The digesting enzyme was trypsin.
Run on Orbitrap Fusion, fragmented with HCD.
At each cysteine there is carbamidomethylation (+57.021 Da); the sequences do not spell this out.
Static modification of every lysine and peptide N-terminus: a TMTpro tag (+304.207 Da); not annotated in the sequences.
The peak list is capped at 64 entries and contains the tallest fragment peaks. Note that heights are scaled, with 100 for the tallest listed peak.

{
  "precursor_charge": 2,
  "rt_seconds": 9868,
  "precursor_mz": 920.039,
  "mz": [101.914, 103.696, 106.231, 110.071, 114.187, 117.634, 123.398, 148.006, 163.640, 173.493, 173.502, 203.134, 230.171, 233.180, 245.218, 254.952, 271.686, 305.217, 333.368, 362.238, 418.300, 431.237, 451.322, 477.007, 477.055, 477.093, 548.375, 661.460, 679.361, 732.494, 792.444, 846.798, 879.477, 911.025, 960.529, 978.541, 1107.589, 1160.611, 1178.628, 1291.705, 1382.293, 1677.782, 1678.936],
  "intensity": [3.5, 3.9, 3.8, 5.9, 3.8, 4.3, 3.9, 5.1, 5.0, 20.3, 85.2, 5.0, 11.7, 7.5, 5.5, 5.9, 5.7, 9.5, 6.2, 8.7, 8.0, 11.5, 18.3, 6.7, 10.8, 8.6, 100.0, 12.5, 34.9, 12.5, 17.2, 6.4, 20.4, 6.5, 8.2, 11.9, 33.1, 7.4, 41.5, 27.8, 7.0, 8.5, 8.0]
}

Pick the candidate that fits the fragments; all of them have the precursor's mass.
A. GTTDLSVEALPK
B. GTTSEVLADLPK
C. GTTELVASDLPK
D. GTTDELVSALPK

A. Matched b and y ions stand at 12 for A, 7 for B, 6 for C and 9 for D.

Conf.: 0.99
Peak identities:
305.22: intact tag
362.24: b1
451.32: y1
548.38: y2
661.46: y3
679.36: b4
732.49: y4
792.44: b5
879.48: b6
960.53: b7-18
978.54: b7
1107.59: b8
1160.61: b9-18
1178.63: b9
1291.71: b10